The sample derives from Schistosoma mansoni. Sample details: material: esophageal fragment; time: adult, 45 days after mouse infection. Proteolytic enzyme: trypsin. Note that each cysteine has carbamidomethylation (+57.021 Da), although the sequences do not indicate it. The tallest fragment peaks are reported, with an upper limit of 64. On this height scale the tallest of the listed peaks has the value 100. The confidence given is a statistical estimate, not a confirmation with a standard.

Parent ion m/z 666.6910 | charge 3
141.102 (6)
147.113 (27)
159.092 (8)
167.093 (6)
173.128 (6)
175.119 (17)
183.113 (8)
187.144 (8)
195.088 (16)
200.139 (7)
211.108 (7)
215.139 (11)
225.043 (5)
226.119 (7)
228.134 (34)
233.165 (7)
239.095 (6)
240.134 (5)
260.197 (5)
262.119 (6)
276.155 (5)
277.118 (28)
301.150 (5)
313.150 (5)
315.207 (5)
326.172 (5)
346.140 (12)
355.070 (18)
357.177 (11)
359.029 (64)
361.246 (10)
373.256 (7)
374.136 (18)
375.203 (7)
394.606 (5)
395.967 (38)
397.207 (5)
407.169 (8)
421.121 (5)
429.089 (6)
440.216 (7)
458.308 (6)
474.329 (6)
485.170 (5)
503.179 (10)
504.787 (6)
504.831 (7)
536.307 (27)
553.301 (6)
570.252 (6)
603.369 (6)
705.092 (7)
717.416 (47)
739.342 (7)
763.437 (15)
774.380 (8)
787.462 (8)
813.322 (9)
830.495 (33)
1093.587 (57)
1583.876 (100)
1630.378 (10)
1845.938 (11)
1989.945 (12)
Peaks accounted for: y1 = 147.113, y2 = 276.155, y4 = 536.307, y6 = 763.437, y10 = 1093.587, b2 = 228.134, b3 = 375.203, b2-NH3 = 211.108, b7-H2O = 774.380, a2 = 200.139, int(SVN) = 301.150
Sequences that fit:
- INFSTQTISGSVNIFLEK (0.90)
Formula: C90H144N22O29 | Calculated monoisotopic mass: 1997.0470 Da | Error: +2.1 ppm | Species: Schistosoma mansoni | Residues whose order the peaks leave open: I1-N2, S4-I8, S9-V12, N13-I14, F15-L16